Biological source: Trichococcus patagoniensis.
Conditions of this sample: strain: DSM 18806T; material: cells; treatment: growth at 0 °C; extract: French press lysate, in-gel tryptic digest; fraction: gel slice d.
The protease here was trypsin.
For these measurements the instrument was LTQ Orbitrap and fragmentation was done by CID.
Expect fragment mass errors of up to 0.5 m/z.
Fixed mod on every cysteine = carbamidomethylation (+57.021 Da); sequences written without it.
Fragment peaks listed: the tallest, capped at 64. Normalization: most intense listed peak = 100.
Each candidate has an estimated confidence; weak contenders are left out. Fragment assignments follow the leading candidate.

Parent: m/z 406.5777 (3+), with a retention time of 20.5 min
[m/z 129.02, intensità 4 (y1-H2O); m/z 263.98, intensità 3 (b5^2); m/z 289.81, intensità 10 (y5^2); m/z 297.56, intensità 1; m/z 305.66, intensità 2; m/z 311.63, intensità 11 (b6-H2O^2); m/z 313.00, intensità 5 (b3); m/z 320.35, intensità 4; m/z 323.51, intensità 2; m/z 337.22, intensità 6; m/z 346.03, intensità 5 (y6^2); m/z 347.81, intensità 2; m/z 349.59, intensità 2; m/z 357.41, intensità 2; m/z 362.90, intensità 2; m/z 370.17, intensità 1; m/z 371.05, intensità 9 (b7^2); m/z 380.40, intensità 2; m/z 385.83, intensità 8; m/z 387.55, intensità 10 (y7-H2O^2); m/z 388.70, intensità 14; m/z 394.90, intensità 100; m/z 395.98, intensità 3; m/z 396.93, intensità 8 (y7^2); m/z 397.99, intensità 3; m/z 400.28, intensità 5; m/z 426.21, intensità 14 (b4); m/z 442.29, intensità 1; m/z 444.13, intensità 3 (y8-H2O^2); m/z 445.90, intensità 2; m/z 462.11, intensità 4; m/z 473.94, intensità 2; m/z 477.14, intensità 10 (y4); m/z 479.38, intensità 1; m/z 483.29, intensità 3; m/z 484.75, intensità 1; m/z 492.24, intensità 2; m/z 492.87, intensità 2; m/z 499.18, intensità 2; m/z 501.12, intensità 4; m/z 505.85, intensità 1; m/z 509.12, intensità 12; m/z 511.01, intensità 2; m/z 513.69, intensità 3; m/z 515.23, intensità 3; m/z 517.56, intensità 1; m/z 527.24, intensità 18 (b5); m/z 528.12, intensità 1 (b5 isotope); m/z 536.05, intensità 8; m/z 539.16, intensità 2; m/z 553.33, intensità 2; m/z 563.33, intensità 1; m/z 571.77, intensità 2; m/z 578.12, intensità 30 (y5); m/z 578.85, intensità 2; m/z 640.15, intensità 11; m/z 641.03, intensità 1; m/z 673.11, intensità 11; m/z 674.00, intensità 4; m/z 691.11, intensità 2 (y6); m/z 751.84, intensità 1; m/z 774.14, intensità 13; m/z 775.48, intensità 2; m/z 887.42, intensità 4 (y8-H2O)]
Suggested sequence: KAIITLTENSK
Conf.: near certain, 99%
Modifications: none | Formula: C53H96N14O18 | Precursor error: +7.0 ppm | Backbone bonds with an ion: 5 of 10 | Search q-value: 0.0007 | Taxon: Trichococcus patagoniensis | Stretches of unproven order: K1-I3, E8-K11